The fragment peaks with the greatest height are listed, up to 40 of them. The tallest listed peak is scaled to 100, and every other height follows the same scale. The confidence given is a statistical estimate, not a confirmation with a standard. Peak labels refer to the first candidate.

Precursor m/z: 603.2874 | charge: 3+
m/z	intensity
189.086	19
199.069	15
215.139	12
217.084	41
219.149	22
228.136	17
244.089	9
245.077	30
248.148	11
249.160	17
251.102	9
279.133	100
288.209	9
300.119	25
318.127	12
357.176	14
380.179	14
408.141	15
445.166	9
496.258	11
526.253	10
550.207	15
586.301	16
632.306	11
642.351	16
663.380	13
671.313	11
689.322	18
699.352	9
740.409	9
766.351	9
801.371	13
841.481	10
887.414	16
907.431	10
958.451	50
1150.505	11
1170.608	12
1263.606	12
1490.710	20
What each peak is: y2 (279.133), y3 (380.179), y7 (907.431), y9 (1150.505), y10 (1263.606), y10++ (632.306), y11++ (689.322), y12 (1490.710), b2 (189.086), b3 (318.127), y13-H2O++ (801.371), b3-H2O (300.119), internal-ELN (357.176)
Likeliest peptide: TSELNLDQFHDKTPY
Match confidence: secure
PTMs: none; Elemental formula: C80H118N20O28; Calculated monoisotopic mass: 1806.8424 Da; Cleavages seen: 8 of 14; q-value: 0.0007; Species: Rattus norvegicus; Neutral mass: 1806.840 Da; Peptide ends: one end was not made by the enzyme; Residues the ladder does not order: T1-S2, D7-Q8, F9-K12, P14-Y15

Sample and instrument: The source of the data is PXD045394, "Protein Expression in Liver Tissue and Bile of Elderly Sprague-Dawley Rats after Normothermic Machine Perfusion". The sample material stems from Rattus norvegicus. Liver tissue homogenized and lyophilized; bile after 6 h perfusion; FASP digestion and desalting; nanoHPLC (UltiMate 3000) coupled to ESI-QTOF Impact II; ProteinScape label-free quantification, emPAI for bile. The digestion used trypsin. Data were collected on impact II.